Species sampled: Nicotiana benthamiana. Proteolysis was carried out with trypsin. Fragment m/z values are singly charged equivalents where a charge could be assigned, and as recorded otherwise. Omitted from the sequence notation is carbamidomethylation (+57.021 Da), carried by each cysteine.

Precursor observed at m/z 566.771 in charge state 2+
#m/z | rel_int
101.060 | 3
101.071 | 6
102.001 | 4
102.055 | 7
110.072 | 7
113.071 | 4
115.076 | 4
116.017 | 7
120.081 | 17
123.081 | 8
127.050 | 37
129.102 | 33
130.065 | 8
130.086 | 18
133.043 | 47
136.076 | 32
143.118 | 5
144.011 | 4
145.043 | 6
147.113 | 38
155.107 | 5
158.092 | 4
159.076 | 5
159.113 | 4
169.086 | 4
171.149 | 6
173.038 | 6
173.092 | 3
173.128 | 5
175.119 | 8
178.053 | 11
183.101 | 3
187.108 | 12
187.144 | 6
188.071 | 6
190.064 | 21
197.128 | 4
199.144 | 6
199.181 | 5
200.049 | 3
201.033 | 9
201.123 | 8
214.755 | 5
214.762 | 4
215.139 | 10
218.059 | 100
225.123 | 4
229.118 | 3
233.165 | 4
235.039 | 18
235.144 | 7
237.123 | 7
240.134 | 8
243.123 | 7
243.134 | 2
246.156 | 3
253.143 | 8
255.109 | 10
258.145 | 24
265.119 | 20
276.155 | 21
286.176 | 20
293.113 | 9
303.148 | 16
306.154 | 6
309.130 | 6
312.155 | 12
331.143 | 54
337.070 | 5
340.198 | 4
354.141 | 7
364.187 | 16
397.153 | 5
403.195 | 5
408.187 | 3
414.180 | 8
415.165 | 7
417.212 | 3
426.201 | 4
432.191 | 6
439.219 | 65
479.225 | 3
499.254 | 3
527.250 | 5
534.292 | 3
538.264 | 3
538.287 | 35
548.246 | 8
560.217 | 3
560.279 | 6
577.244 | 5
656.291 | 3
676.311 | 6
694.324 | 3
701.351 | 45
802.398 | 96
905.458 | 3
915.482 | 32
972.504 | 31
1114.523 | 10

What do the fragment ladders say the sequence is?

The neutral mass of the precursor (m/z 566.771, 2+) is 1131.527 Da.

y series (read from the C-terminus; start 19.018, water plus a proton):
y1 147.113: +128.095 = K
y2 276.155: +129.042 = a mass that would fit E
y3 439.219: +163.064 = Y
y4 538.287: +99.068 = V
y5 701.351: +163.064 = Y
y6 802.398: +101.047 = T
y7 915.482: +113.084 = L/I
y8 972.504: +57.022 = G
What remains between the final y ion and the whole peptide (MH+)? 160.03 = C(+57.02)

From the N-terminus, the b series, with one proton (1.007) as its origin:
b2 218.059: +217.052 = perhaps C(+57.02) + G (order unknown)
b3 331.143: +113.084 = L/I
b4 432.191: +101.048 = T
b6 694.324: +262.133 = perhaps V + Y (order unknown)
Last b ion to whole peptide (MH+, less water): 420.20 = an unresolved gap

What the steps support is CGLTYVY<129.042>K; they leave the rest open. Any L could be I.

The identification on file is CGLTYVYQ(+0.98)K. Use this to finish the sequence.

129.042: Q(+0.98), 129.043 by calculation
Calculated mass 1131.527 Da; observed 1131.527 Da.

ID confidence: 99%
Peak assignments: y1-H2O (129.102) | y1-NH3 (130.086) | a1 (133.043) | imm Y (136.076) | y1 (147.113) | int LT-CO (187.144) | a2 (190.064) | int LT-H2O (197.128) | b2-H2O (200.049) | int LT (215.139) | b2 (218.059) | int TY-CO (237.123) | y2-H2O (258.145) | int TY (265.119) | y2 (276.155) | int YQ(+0.98) (293.113) | a3 (303.148) | b3 (331.143) | int TYV (364.187) | b4-H2O (414.180) | int YVY (426.201) | b4 (432.191) | y3 (439.219) | int TYVY (527.250) | y4 (538.287) | b5-H2O (577.244) | b6-H2O (676.311) | b6 (694.324) | y5 (701.351) | y6 (802.398) | y7 (915.482) | y8 (972.504)